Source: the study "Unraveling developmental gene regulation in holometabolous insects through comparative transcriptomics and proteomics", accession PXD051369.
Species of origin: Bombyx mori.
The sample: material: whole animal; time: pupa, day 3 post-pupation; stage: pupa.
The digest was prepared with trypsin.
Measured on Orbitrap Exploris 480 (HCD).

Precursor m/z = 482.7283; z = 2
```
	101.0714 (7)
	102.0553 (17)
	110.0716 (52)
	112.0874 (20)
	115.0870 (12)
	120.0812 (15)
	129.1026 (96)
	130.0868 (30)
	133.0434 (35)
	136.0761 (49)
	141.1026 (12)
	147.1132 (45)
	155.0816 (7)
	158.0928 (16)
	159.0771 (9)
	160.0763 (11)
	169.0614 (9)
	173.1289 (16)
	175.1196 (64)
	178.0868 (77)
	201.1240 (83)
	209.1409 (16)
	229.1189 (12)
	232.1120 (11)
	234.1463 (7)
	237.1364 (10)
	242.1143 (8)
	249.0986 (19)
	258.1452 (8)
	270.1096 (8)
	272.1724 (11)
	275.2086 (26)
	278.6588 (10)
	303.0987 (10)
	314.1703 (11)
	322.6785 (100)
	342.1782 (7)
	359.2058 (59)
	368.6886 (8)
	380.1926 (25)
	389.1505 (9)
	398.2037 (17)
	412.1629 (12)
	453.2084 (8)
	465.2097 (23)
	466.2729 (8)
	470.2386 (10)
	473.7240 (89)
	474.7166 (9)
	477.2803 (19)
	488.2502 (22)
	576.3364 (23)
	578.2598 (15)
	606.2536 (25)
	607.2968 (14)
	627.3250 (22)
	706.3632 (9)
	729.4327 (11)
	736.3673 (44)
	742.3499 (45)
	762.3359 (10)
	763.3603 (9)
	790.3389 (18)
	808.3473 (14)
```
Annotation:
y1 +R: 175.1196
y3 +PS: 359.2058
y4 +E: 488.2502
y5++ +R: 322.6785
y6++ +D: 380.1926
b4: 606.2536
b6 +PS: 790.3389
y1-NH3: 158.0928
y3-NH3: 342.1782
y4-H2O: 470.2386
y5-NH3: 627.3250
y6-NH3: 742.3499
b2-H2O: 303.0987
a1: 178.0868
a4: 578.2598
prec-H2O++: 473.7240
imm E: 102.0553
imm R-NH3: 112.0874
imm Y: 136.0761
Ranking:
#1 (ac)-YDREPSR - very likely
Modifications: acetylation on the N-terminus; Molecular formula: C40H61N13O15; Cleavages seen: 5 of 6; Order taken from the database: P5-S6